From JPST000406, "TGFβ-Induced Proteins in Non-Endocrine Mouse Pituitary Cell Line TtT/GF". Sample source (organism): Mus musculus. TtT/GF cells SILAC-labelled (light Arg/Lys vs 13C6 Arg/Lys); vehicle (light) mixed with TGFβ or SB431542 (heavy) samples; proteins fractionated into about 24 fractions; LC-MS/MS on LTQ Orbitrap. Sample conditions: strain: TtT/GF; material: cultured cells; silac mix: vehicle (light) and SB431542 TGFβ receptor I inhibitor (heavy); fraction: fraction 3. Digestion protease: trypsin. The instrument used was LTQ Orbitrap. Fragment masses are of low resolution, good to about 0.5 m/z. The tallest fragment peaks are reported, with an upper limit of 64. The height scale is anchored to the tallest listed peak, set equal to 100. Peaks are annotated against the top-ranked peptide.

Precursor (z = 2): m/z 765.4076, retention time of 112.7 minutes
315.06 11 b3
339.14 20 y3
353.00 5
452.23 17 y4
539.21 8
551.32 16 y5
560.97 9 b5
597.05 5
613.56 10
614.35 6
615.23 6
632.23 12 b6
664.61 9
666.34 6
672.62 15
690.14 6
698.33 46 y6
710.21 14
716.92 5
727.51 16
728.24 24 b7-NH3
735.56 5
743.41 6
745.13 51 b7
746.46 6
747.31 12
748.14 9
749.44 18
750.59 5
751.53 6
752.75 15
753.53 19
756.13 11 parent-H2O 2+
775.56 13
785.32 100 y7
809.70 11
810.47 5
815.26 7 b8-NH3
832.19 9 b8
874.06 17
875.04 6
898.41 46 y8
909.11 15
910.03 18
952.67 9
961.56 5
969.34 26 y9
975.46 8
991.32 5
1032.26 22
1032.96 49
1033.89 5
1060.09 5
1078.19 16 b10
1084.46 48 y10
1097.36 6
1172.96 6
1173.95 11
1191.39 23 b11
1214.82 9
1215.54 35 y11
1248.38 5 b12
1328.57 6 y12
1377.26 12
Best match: SNLMDAISFVLGEK[+6.0201] 0.99
Modifications: a heavy SILAC label on K14
Chemical formula: C61[13C]6H110N16O22S
Monoisotopic mass: 1528.7903 Da
Backbone bonds with an ion: 11 of 13
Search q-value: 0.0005
Protein's organism: Mus musculus
Precursor neutral mass: 1528.801 Da
Order not fixed by the main ion series: S1-N2, E13-K14